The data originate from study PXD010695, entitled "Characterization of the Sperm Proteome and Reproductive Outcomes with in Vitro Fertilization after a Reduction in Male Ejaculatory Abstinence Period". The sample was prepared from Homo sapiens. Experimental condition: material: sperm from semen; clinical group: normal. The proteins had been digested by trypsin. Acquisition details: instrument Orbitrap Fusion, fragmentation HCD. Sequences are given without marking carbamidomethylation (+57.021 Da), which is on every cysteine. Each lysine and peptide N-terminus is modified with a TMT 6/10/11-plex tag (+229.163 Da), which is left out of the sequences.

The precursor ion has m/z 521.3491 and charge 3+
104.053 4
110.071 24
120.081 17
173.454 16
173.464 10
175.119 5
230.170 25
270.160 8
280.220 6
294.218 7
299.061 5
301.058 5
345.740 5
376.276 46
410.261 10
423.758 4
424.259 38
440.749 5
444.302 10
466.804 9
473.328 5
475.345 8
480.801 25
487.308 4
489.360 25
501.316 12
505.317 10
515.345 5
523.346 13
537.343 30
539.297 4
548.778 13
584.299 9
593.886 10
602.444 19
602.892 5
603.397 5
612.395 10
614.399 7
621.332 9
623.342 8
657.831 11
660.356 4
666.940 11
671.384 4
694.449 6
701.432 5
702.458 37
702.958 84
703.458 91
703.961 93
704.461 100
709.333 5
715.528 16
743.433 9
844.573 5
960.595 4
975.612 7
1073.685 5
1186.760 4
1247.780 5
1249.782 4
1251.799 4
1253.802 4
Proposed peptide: KMELLLK
Reliability: 99%
Competing matches: none in contention
Molecular formula: C64[13C]12H135N12[15N]3O16S; Calculated mass: 1561.0246 Da; Mass error: +0.6 ppm; Bond coverage: 6 of 6; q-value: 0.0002; Taxon: Homo sapiens; Neutral mass: 1561.025 Da; Order not fixed by the main ion series: none
Fragment assignments: 376.276 [y1], 489.360 [y2], 602.444 [y3], 715.528 [y4], 844.573 [y5], 975.612 [y6], 294.218 [b1++], 424.259 [b3++], 960.595 [b4], 480.801 [b4++], 1073.685 [b5], 537.343 [b5++], 1186.760 [b6], 593.886 [b6++], 515.345 [parent-H2O+++], 104.053 [immonium M], 230.170 [whole tag]